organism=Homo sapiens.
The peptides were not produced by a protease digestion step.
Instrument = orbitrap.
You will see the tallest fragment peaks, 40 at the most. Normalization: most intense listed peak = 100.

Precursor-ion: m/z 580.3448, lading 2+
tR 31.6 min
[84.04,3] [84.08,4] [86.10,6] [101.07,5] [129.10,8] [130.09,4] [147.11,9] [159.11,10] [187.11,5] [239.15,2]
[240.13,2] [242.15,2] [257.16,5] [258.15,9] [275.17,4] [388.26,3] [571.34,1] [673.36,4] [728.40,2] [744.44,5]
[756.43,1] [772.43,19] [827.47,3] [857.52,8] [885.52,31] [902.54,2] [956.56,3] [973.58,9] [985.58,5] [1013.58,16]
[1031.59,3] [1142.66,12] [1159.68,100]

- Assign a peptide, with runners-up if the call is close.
  SVASRATVLQK
Conf.: confident, 99%
Competing matches: none close

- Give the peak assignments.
    1159.68 precursor
  885.52 b9
  772.43 b8
  1013.58 b10
  159.11 a2
  973.58 y9
  258.15 b3
  147.11 y1
  857.52 a9
  129.10 y1-H2O
  86.10 imm(L/I)
  101.07 imm(Q)
  187.11 b2
  744.44 a8
  985.58 a10
  257.16 y2-H2O
  84.08 imm(K-NH3)
  130.09 y1-NH3
  673.36 b7
  275.17 y2
  388.26 y3
  956.56 y9-NH3
  84.04 imm(Q-NH3)
  240.13 b3-H2O
  902.54 y8
  242.15 internal LQ
  571.34 precursor-H2O 2+

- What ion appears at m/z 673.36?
  m/z 673.36 is identified as b7, representing the first 7 residues (SVASRAT), charge 1+.

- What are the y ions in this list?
  y1, y2, y3, y8 and y9.